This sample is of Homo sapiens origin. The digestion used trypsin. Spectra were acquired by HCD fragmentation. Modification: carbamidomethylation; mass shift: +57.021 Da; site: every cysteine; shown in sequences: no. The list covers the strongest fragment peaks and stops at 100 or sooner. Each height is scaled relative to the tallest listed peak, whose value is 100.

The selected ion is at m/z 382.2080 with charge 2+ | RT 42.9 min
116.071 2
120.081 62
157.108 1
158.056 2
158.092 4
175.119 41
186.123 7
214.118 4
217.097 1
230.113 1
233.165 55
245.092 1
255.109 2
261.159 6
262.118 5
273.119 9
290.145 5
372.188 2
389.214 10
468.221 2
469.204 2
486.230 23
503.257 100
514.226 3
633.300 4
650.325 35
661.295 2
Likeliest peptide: LFNVDR, firm
PTMs: none | Chemical formula: C34H54N10O10 | Theoretical neutral mass: 762.4024 Da | Precursor mass error: -1.3 ppm | Matched intensity: 96% | Bonds covered: 5 of 5 | Organism: Homo sapiens | Neutral mass: 762.401 Da
Peak annotations: Imm-F (120.081), y1-H2O (157.108), y1-NH3 (158.092), y1 (175.119), internal NV-CO (186.123), internal NV (214.118), a2 (233.165), b2 (261.159), internal FN (262.118), y2-NH3 (273.119), y2 (290.145), y3-NH3 (372.188), y3 (389.214), y4-NH3 (486.230), y4 (503.257), y5-NH3 (633.300), y5 (650.325)